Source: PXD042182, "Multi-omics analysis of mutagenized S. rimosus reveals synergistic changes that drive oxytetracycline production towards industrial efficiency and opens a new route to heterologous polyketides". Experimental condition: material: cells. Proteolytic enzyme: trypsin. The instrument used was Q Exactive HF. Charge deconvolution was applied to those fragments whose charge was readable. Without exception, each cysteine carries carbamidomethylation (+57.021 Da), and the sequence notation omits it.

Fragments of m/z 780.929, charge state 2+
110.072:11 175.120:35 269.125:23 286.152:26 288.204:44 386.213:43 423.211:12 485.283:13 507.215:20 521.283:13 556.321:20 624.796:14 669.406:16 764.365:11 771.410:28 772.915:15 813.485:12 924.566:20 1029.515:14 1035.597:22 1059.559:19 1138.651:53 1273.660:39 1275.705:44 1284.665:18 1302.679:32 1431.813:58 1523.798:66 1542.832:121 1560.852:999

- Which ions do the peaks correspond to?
  y1+ +R at 175.120; y2+ +L at 288.204; y7+ at 813.485; y10+ +PEV at 1138.651; y11+ +H at 1275.705; y12+ +R at 1431.813; b2+ +ER at 286.152; b3+ +H at 423.211; b11+ at 1273.660; b2-NH3+ at 269.125; p+ at 1560.852; imm. H at 110.072

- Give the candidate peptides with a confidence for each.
  1. ERHPEVPVTVELR | very strong

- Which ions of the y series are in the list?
  y1, y2, y7, y10, y11 and y12.

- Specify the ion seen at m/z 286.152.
  You are looking at b2+ at m/z 286.152, which corresponds to the first 2 residues (ER), charge 1+.

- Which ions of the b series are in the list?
  b2, b3 and b11.